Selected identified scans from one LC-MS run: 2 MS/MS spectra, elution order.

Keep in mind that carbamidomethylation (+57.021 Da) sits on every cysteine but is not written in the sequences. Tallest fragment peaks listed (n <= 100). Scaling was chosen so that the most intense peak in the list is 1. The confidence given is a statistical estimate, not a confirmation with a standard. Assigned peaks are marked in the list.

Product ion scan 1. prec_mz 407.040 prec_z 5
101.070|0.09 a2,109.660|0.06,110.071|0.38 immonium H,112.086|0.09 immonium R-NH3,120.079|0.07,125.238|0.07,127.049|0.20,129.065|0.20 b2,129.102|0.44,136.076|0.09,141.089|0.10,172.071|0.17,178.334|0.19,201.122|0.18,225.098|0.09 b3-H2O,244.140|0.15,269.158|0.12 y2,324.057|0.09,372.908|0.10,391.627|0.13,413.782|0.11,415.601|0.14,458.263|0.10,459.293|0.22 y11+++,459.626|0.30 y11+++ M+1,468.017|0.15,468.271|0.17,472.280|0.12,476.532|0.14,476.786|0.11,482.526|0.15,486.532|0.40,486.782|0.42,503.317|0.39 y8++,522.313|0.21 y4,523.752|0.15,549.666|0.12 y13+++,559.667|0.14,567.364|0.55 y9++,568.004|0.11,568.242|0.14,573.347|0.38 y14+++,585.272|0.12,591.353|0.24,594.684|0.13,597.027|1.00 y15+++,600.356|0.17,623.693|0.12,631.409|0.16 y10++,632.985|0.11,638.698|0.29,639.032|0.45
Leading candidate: AGNAARDNKKTRIIPRHL
Confidence: 99%
Formula: C86H151N33O24; Matched intensity: 41%; Order not shown by the fragments: A1-G2, R6-D7, T11-I14, P15-R16, H17-L18

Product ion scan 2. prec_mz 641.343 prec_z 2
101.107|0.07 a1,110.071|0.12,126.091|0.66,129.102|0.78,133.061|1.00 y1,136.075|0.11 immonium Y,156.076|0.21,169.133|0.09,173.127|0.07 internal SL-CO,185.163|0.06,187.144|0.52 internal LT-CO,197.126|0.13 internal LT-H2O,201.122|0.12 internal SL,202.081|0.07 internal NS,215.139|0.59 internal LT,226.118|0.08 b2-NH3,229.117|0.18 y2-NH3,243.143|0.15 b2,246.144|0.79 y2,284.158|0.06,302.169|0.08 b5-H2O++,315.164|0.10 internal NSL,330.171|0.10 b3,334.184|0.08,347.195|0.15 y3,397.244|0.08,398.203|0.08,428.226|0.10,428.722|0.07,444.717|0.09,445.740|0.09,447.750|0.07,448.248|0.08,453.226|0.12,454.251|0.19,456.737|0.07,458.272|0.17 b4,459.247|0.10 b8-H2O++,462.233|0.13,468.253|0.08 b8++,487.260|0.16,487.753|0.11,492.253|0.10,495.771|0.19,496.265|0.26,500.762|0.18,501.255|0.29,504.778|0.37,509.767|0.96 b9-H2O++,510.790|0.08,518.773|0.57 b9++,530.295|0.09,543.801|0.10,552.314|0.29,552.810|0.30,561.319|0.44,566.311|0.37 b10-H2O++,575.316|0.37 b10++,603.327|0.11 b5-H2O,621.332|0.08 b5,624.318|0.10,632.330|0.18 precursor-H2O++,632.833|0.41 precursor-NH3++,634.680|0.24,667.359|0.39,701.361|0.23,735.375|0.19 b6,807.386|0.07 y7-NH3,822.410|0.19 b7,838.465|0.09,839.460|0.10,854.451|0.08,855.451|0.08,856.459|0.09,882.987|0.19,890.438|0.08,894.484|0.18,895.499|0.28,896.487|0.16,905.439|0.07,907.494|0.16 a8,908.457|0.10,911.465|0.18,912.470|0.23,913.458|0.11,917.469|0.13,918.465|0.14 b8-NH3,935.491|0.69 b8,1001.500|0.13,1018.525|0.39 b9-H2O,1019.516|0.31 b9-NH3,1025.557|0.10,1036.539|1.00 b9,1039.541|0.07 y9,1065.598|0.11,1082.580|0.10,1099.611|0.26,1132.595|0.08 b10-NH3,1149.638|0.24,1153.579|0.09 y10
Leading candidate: KNSKYNSLTIN
Confidence: 99%
Formula: C55H92N16O19; Matched intensity: 52%; Order not shown by the fragments: none

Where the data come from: Derived from Homo sapiens. Sample details: material: sperm; extract: acid-extracted protamines, gel bands of protamine 1 and 2. Peptides were produced with chymotrypsin as the protease. These spectra were measured on Orbitrap Fusion Lumos.